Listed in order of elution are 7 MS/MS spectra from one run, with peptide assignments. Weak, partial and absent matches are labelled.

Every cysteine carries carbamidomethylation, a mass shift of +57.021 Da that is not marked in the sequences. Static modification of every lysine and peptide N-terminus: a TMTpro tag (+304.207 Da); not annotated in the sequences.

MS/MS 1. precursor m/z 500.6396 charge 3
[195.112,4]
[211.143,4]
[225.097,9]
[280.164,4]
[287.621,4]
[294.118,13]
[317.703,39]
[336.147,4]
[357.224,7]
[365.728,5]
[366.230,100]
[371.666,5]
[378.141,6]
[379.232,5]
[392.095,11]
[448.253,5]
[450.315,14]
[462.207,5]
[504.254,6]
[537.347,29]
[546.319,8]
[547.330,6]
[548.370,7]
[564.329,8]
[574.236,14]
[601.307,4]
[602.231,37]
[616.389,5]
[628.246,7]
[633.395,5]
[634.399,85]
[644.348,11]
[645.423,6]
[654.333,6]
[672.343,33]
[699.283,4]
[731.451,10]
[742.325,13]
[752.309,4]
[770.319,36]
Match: TASPPPPPK, 90%
Ions assigned: 546.319 -> b3-H2O, 548.370 -> y2, 564.329 -> b3, 645.423 -> y3

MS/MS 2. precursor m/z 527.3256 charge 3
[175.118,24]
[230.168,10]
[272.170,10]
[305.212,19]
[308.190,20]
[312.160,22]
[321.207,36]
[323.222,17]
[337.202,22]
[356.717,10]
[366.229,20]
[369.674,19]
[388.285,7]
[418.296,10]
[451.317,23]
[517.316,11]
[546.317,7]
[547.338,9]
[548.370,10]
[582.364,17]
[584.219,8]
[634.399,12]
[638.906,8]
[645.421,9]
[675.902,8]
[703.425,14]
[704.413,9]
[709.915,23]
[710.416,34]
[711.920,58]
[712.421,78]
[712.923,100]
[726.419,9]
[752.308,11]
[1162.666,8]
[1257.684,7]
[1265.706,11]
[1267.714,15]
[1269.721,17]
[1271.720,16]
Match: IESPKLER, 90%
Ions assigned: 175.118 -> y1, 305.212 -> tag ion, 418.296 -> b1, 517.316 -> y6++, 547.338 -> b2, 582.364 -> b5++, 638.906 -> b6++, 703.425 -> b7++, 1162.666 -> y7

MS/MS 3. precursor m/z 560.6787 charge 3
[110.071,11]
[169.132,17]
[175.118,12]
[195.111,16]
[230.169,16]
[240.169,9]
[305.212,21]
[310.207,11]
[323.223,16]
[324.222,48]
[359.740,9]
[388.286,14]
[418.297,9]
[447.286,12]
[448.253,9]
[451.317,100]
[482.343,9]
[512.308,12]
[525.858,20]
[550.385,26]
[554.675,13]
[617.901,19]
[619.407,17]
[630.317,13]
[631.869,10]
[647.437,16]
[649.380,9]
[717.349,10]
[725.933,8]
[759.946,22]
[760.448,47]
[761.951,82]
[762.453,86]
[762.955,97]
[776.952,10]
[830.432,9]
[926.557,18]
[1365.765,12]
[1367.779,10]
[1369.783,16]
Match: LKLSPSPSSR, 90%
Ions assigned: 175.118 -> y1, 305.212 -> tag ion, 418.297 -> b1, 482.343 -> b3++, 525.858 -> b4++, 554.675 -> precursor-H2O+++, 617.901 -> b6++, 630.317 -> y6, 631.869 -> y9++, 717.349 -> y7, 830.432 -> y8

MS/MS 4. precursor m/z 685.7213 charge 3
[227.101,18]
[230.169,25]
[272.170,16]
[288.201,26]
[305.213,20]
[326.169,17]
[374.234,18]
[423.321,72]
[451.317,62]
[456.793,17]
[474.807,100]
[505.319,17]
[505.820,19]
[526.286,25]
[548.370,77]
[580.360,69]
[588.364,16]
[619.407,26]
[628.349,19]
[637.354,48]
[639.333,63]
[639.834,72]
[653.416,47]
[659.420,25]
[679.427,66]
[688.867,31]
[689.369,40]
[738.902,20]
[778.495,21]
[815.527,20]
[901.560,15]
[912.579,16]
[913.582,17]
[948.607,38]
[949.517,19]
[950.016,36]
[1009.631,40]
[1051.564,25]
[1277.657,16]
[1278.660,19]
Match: RSSSELSPEVVEK, 90%
Ions assigned: 305.213 -> tag ion, 326.169 -> int. PEV, 451.317 -> y1, 526.286 -> b7++, 580.360 -> y2, 639.333 -> b9++, 639.834 -> b9++ 13C, 679.427 -> y3, 688.867 -> b10++, 689.369 -> b10++ 13C, 778.495 -> y4, 1051.564 -> b7, 1277.657 -> b9, 1278.660 -> b9 13C

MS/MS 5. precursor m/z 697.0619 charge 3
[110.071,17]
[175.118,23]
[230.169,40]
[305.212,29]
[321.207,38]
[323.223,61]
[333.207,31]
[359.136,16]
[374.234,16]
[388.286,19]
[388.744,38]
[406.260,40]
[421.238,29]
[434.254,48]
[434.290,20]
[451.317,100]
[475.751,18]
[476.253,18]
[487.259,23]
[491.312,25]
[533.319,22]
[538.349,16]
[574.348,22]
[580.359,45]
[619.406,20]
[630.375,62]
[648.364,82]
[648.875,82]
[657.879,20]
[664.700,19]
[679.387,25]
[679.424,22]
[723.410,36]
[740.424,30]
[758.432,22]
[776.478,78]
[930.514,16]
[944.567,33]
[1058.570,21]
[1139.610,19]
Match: EPVQTAQSPAPVEK, 99%
Ions assigned: 305.212 -> tag ion, 388.744 -> y4++, 406.260 -> a1, 434.254 -> b1, 434.290 -> y1-NH3, 451.317 -> y1, 580.359 -> y2, 630.375 -> b3, 679.424 -> y3, 740.424 -> b4-H2O, 758.432 -> b4, 776.478 -> y4, 930.514 -> b6, 944.567 -> y6, 1058.570 -> b7

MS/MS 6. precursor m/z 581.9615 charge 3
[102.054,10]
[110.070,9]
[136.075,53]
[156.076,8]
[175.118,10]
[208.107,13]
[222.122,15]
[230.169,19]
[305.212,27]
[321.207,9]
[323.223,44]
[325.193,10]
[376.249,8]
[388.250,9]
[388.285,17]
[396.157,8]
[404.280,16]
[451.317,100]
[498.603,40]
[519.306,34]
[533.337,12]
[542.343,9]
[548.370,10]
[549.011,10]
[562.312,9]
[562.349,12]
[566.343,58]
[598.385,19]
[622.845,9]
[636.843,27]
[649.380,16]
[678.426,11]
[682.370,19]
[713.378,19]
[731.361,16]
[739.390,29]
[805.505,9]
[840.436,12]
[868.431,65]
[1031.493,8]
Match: VDYGEYM(ox)DK, 99%
Ions assigned: 102.054 -> E immonium, 136.075 -> Y immonium, 305.212 -> tag ion, 404.280 -> b1, 451.317 -> y1, 519.306 -> b2, 566.343 -> y2, 649.380 -> y3-CH4SO, 682.370 -> b3, 713.378 -> y3, 739.390 -> b4, 840.436 -> a5, 868.431 -> b5, 1031.493 -> b6

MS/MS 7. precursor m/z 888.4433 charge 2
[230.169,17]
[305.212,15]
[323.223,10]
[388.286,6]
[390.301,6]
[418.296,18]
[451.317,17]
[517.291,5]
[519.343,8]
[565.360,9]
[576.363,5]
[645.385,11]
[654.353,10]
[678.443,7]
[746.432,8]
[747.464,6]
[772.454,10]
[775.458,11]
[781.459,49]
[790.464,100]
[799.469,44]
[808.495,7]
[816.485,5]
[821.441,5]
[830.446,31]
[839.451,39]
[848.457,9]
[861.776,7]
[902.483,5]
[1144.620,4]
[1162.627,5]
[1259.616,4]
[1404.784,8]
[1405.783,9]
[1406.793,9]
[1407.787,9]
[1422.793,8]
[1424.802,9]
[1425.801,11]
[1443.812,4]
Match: no confident match

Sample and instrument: Digestion: trypsin. Which fragmentation method? HCD.